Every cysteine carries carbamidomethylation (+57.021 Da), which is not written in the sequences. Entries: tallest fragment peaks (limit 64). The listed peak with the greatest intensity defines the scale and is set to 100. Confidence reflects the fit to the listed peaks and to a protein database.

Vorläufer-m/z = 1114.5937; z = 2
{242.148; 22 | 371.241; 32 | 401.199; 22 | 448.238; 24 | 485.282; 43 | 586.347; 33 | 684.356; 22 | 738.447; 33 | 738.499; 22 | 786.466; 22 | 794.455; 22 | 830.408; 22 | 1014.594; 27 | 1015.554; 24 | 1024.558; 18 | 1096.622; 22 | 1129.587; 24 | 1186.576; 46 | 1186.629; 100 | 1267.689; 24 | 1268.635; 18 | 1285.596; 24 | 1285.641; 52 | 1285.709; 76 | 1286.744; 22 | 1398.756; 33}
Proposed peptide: LTGETSIQIVGDDLTVTNPVR - 0.90
Mods: none
Molecular formula: C95H162N26O35
Intensity explained: 28%
Backbone bonds with an ion: 5 of 20
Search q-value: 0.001
Protein: Enolase (T265_10327, A0A074ZDQ2)
Residues: 307-327
Taxon: Opisthorchis viverrini
Precursor neutral mass: 2227.173 Da
Order taken from the database: L1-E4, T5-Q8, I9-G11, D12-T17, P19-R21
Peak identities: 485.282 [y4], 1398.756 [y13], 371.241 [y3], 1129.587 [y10], 401.199 [b4], 242.148 [internal IQ], 684.356 [b7-H2O], 1024.558 [b10-H2O], 1268.635 [y12-NH3]

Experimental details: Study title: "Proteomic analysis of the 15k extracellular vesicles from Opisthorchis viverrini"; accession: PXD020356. organism=Opisthorchis viverrini. Sample details: material: extracellular vesicles pelleting at 15,000 g (microvesicles); extract: EV cargo (luminal) proteins. Protease for the digest: trypsin. The experiment used TripleTOF 6600 as its mass spectrometer.